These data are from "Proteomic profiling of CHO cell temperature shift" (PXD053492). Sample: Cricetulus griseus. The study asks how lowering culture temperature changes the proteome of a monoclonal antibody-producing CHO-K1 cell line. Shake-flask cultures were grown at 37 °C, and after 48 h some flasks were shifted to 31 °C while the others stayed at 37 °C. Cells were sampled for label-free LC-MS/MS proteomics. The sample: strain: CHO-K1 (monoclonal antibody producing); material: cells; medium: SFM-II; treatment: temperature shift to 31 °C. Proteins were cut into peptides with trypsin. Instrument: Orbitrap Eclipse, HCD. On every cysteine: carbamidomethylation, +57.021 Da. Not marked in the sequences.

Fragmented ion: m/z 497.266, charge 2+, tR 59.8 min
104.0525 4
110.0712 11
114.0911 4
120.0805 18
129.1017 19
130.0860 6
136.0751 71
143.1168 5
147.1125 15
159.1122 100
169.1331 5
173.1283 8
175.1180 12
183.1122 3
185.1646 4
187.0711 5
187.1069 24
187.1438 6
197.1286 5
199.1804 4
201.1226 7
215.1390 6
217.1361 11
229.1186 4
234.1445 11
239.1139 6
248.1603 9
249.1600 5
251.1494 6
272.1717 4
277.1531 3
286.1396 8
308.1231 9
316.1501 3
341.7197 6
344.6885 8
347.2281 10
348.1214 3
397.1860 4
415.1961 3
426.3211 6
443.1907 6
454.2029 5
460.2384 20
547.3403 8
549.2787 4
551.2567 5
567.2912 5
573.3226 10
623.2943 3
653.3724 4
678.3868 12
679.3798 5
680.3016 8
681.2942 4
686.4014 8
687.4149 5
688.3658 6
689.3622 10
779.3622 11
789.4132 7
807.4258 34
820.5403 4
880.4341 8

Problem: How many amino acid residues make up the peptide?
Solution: Length: 9 residues.

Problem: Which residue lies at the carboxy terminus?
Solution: K, that is, lysine.

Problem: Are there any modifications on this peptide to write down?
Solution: None.

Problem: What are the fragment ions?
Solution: 104.05 -> imm. M, 129.10 -> y1-H2O, 130.09 -> y1-NH3, 147.11 -> y1, 159.11 -> a2, 187.11 -> b2, 234.14 -> y2, 316.15 -> b3, 347.23 -> y3, 348.12 -> int(EMS), 547.34 -> y5, 678.39 -> y6, 789.41 -> y7-H2O, 807.43 -> y7

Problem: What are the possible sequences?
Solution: SVEMSIISK (prob. 99%)

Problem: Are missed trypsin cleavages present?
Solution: None were missed.